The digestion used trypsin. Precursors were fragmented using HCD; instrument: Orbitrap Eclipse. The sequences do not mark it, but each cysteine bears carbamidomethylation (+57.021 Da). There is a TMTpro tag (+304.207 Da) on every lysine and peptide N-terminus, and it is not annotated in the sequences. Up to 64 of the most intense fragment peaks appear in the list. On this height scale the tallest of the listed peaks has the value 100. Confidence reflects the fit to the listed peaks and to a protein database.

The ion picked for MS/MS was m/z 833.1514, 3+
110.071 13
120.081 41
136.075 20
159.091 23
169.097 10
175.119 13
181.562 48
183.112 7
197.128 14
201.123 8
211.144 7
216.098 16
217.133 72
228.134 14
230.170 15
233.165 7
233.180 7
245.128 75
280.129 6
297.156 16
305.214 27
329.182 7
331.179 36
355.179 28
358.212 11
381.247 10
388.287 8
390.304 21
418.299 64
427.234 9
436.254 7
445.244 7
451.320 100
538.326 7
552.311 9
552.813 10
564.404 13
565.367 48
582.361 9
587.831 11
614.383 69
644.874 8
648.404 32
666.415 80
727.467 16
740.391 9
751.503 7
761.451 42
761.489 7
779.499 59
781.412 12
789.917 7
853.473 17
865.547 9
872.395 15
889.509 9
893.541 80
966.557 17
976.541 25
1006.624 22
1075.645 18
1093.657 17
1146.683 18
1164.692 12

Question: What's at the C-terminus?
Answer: Lysine, symbol K.

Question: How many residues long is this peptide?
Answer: It contains 16 residues.

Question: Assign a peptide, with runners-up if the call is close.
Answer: IFTLNLSAPFISQFYK
Est. probability: 99%

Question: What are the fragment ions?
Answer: 120.081 imm F; 136.075 imm Y; 169.097 int AP; 183.112 int LS-H2O; 201.123 int LS; 216.098 int SQ; 217.133 int PF-CO; 228.134 int LN; 245.128 int PF; 305.214 whole tag; 329.182 int TLN; 358.212 int PFI; 390.304 a1; 418.299 b1; 445.244 int PFIS; 451.320 y1; 565.367 b2; 614.383 y2; 648.404 b3-H2O; 666.415 b3; 751.503 a4; 761.451 y3; 761.489 b4-H2O; 779.499 b4; 865.547 a5; 889.509 y4; 893.541 b5; 976.541 y5; 1006.624 b6; 1075.645 b7-H2O; 1093.657 b7; 1146.683 b8-H2O; 1164.692 b8

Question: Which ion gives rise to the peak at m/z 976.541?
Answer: The peak at m/z 976.541 is the ion y5, which here means the last 5 residues (SQFYK), charge 1+.